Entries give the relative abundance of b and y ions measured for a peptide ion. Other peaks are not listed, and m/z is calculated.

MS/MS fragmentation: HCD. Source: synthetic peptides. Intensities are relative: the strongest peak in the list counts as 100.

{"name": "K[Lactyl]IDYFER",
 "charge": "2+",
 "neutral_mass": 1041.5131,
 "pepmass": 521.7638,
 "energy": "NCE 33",
 "x": [175.12, 304.16, 314.21, 429.23, 451.23, 614.29, 729.32, 842.40],
 "y": [100, 3, 4, 4, 2, 14, 38, 4],
 "annotation": ["y1", "y2", "b2", "b3", "y3", "y4", "y5", "y6"]}

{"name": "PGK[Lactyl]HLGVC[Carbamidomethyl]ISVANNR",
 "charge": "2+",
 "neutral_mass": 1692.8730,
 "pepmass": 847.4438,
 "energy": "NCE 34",
 "x": [175.12, 355.20, 403.20, 474.24, 492.26, 573.31, 601.82, 605.34, 660.34, 662.36, 761.43, 773.43, 798.92, 1089.55],
 "y": [75, 100, 22, 25, 86, 15, 15, 69, 47, 19, 24, 16, 14, 26],
 "annotation": ["y1", "b3", "y3", "y4", "b4", "y5", "y11(2+)", "b5", "y6", "b6", "b7", "y7", "y14(2+)", "y10"]}

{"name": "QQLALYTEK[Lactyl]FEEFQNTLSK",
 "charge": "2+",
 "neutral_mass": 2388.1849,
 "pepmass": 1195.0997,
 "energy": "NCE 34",
 "x": [147.11, 234.14, 257.12, 370.21, 441.25, 562.32, 966.49, 1242.60],
 "y": [31, 27, 100, 49, 30, 46, 52, 44],
 "annotation": ["y1", "y2", "b2", "b3", "b4", "y5", "y8", "y10"]}

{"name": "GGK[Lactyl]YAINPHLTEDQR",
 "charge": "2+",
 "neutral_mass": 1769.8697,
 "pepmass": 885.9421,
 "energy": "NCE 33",
 "x": [175.12, 303.18, 315.17, 418.20, 449.72, 478.23, 498.25, 547.25, 549.27, 611.81, 647.33, 648.29, 662.35, 728.86, 761.38, 898.44, 995.49, 1010.51, 1109.53, 1222.62, 1293.65, 1456.72, 1468.71],
 "y": [18, 62, 57, 5, 8, 10, 8, 5, 26, 3, 2, 17, 5, 11, 16, 12, 100, 4, 49, 35, 25, 17, 4],
 "annotation": ["y1", "y2", "b3", "y3", "y7(2+)", "b4", "y8(2+)", "y4", "b5", "y10(2+)", "y11(2+)", "y5", "b6", "y12(2+)", "y6", "y7", "y8", "b9", "y9", "y10", "y11", "y12", "b13"]}